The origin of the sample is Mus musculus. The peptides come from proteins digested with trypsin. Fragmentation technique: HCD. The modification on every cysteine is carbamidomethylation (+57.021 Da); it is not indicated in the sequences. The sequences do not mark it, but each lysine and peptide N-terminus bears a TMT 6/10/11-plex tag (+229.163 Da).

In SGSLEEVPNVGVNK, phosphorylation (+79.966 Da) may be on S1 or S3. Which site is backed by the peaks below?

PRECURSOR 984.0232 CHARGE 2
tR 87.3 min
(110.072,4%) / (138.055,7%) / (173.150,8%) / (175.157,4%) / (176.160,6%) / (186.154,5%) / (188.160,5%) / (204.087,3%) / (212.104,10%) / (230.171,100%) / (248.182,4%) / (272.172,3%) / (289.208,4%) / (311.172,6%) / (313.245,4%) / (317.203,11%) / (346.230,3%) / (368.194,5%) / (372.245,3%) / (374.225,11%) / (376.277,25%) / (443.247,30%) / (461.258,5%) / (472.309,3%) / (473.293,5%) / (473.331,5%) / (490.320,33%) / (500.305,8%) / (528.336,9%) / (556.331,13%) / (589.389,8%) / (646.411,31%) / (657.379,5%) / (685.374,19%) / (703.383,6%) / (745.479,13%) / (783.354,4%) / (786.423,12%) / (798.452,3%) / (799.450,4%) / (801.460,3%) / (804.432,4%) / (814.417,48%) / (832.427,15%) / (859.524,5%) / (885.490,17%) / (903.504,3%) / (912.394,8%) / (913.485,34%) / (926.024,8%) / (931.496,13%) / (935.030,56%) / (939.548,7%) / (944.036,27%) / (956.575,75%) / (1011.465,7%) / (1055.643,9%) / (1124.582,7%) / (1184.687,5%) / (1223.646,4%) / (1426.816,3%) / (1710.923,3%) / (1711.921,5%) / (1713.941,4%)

It sits on S3: SGS[Phospho]LEEVPNVGVNK. Placement on S3 fits b1 at 317.203 and b2 at 374.225; placement on S1 does not.

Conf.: 99%
Annotated peaks:
376.277 y1
490.320 y2
589.389 y3
646.411 y4
745.479 y5
859.524 y6
956.575 y7
1055.643 y8
1184.687 y9
1426.816 y11
317.203 b1
374.225 b2
783.354 b5
912.394 b6
1011.465 b7
472.309 y2-18
473.293 y2-17
939.548 y7-17
443.247 b3-98
556.331 b4-98
685.374 b5-98
814.417 b6-98
913.485 b7-98
1124.582 b9-98
1223.646 b10-98
289.208 a1
346.230 a2
935.030 precursor-98^2+
212.104 int. PN
311.172 int. VPN
368.194 int. PNVG
230.171 tag ion